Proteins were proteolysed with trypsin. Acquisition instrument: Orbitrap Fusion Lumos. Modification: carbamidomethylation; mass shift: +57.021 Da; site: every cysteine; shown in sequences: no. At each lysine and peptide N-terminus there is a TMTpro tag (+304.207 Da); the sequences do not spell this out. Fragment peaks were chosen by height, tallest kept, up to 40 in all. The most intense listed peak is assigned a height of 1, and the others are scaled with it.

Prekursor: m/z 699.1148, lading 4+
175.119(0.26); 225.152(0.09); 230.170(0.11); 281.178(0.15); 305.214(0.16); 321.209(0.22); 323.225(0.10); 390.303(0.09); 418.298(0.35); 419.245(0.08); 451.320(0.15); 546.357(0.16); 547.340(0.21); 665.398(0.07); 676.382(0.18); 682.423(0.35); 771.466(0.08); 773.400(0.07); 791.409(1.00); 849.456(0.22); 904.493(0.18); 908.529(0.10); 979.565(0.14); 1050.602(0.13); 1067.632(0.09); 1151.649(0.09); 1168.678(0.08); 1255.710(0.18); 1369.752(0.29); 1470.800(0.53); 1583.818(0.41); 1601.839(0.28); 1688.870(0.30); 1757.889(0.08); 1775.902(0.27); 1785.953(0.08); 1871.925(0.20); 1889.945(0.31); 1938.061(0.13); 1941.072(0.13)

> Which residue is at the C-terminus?
R, arginine.

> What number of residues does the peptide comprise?
23 residues in total.

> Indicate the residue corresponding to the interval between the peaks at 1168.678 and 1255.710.
A residue mass of 87.032, that of serine (S), matches the observed gap of 87.032.

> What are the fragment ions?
{"175.119": "y1 +R", "682.423": "y6", "1067.632": "y10", "1168.678": "y11 +T", "1255.710": "y12 +S", "419.245": "y12³⁺", "1369.752": "y13 +N", "1470.800": "y14 +T", "1601.839": "y15 +M", "1688.870": "y16 +S", "1775.902": "y17 +S", "1889.945": "y18 +N", "418.298": "b1 +L", "547.340": "b2 +E", "676.382": "b3 +E", "791.409": "b4 +D", "904.493": "b5 +I", "665.398": "y6-NH3", "908.529": "y8-NH3", "979.565": "y9-NH3", "1050.602": "y10-NH3", "1151.649": "y11-NH3", "1583.818": "y15-H2O", "1757.889": "y17-H2O", "1871.925": "y18-H2O", "773.400": "b4-H2O", "390.303": "a1", "305.214": "whole tag"}

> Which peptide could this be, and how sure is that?
1) LEEDINSSMTNSTAASRPPVTLR	99%

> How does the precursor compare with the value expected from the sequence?
The mass error is +0.1 ppm, as the calculated m/z is 699.1148.

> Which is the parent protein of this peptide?
Poly(rC)-binding protein 1 (Pcbp1, P60335), residues 79 to 101.